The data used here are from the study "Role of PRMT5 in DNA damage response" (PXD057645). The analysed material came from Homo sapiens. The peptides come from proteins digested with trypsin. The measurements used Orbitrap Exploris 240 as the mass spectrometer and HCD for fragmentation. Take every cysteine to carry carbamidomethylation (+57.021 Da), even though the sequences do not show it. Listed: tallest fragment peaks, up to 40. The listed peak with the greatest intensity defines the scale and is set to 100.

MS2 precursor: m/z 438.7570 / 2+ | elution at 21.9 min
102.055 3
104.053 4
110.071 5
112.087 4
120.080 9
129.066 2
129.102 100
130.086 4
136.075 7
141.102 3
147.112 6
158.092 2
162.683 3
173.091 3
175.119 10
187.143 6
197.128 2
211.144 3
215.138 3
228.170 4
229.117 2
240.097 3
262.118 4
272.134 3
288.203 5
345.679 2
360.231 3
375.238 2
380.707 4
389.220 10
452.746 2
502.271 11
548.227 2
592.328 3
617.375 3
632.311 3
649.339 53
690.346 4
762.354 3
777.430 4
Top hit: VKFNVNR (98%)
Calculated mass: 875.4977 Da
Precursor mass error: +2.0 ppm
Cleavages seen: 4 of 6
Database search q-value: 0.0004
Order taken from the database: N4-N6
Peak assignments:
102.055 3 none
104.053 4 none
110.071 5 none
112.087 4 imm(R-NH3)
120.080 9 imm(F)
129.066 2 none
129.102 100 none
130.086 4 none
136.075 7 none
141.102 3 none
147.112 6 none
158.092 2 y_1-NH3
162.683 3 none
173.091 3 none
175.119 10 y_1
187.143 6 none
197.128 2 none
211.144 3 b_2-NH3
215.138 3 none
228.170 4 b_2
229.117 2 none
240.097 3 none
262.118 4 none
272.134 3 y_2-NH3
288.203 5 none
345.679 2 none
360.231 3 none
375.238 2 b_3
380.707 4 y_6-NH3++
389.220 10 y_6++
452.746 2 none
502.271 11 y_4
548.227 2 none
592.328 3 none
617.375 3 none
632.311 3 y_5-NH3
649.339 53 y_5
690.346 4 none
762.354 3 none
777.430 4 y_6